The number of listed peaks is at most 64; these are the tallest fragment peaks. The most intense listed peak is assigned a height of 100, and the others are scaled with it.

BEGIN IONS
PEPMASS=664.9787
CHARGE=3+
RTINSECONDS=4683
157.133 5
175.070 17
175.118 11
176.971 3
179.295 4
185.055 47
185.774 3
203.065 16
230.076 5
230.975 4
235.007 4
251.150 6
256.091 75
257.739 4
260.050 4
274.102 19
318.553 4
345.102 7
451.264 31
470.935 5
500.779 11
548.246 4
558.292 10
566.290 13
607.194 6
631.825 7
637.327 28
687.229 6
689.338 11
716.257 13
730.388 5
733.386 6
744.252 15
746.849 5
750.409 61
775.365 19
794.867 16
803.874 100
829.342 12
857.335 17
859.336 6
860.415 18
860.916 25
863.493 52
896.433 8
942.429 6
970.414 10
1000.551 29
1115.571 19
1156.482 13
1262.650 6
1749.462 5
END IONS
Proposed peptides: {"DSALGGDDFDHLLADYIR": "99%"}
Precursor error: -4.1 ppm; Explained intensity: 80%; Bond coverage: 15 of 17; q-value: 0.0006; Specificity: one end was not made by the enzyme; Order not fixed by the main ion series: D1-S2, Y16-I17
What each peak is:
y1: 175.12
y3: 451.26
y4: 566.29
y5: 637.33
y6: 750.41
y7: 863.49
y8: 1000.55
y8++: 500.78
y9: 1115.57
y9++: 558.29
y10: 1262.65
y10++: 631.83
y11++: 689.34
y12++: 746.85
y13++: 775.37
y14++: 803.87
y15++: 860.42
b2: 203.07
b3: 274.10
y6-NH3: 733.39
y14-H2O++: 794.87
b2-H2O: 185.06
b3-H2O: 256.09
a2: 175.07
int. GGD: 230.08
int. HL: 251.15
int. GGDD: 345.10
y15++ iso1: 860.92

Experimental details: enzyme=trypsin. The instrument in this experiment was Orbitrap Fusion Lumos; ions were fragmented by HCD.